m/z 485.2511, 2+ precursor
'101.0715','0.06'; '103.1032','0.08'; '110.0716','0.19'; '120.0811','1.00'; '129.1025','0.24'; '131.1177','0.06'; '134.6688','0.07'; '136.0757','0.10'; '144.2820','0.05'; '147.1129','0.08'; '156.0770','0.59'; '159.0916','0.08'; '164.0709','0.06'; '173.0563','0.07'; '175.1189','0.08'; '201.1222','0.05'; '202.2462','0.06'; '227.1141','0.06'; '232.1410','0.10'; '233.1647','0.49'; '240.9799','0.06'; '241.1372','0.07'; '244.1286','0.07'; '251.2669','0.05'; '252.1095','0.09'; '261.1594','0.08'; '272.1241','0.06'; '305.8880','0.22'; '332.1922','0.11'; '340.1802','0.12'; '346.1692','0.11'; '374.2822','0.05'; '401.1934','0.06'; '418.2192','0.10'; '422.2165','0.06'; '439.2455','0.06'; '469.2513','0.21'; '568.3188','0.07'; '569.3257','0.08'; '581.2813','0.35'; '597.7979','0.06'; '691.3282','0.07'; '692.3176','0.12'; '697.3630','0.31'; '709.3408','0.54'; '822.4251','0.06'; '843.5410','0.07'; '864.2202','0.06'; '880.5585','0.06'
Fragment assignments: 120.0811 -> immonium F, 709.3408 -> y5, 233.1647 -> a2, 581.2813 -> y4, 692.3176 -> y5-NH3, 136.0757 -> immonium Y, 232.1410 -> y2, 418.2192 -> y3, 159.0916 -> immonium W, 175.1189 -> y1, 261.1594 -> b2, 822.4251 -> y6, 101.0715 -> immonium Q, 401.1934 -> y3-NH3
Shortlist:
#1 FLQYWGR	99%
Calculated mass: 968.4868 Da; Share of listed intensity explained: 46%; Source protein: Reelin (RELN, P78509); Precursor neutral mass: 968.488 Da

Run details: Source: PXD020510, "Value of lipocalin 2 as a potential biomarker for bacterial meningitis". Sampled organism(s): Homo sapiens. Conditions of this sample: material: cerebrospinal fluid. Protein cleavage by trypsin. Instrument of acquisition: Q Exactive HF.